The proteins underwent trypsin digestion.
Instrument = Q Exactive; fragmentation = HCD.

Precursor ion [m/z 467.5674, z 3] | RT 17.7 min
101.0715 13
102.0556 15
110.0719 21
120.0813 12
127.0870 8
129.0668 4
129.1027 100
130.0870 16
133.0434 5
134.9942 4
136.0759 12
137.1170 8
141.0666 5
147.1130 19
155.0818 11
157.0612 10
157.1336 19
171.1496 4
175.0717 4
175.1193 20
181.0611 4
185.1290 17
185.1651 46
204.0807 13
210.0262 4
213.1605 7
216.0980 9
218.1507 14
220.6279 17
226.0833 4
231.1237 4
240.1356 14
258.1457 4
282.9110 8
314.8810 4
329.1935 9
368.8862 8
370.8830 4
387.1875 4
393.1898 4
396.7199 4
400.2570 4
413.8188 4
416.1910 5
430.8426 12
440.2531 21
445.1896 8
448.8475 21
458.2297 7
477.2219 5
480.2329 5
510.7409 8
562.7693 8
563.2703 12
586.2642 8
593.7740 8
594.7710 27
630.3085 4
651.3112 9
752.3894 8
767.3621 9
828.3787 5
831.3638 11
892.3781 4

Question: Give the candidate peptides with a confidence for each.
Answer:
#1 VINDKHDDVM[Oxidation]AK (prob. 98%)

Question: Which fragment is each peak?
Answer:
110.0719	immonium H
129.1027	y1-H2O+
130.0870	y1-NH3+
147.1130	y1+
185.1651	a2+
213.1605	b2+
218.1507	y2+
400.2570	y4-CH4SO+
416.1910	y7++
480.2329	y8++
562.7693	y10-CH4SO++
586.2642	y10-NH3++
594.7710	y10++
630.3085	y6-CH4SO+
651.3112	y11++
831.3638	y7+

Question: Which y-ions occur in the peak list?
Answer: y1, y2, y7, y8, y10 and y11.

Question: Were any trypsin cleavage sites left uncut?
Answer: 1, located after K5.

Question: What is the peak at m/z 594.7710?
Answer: m/z 594.7710: y10++, the last 10 residues (NDKHDDVMAK), charge 2+.

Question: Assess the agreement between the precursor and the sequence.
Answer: The expected m/z is 467.5661, making the error +2.7 ppm.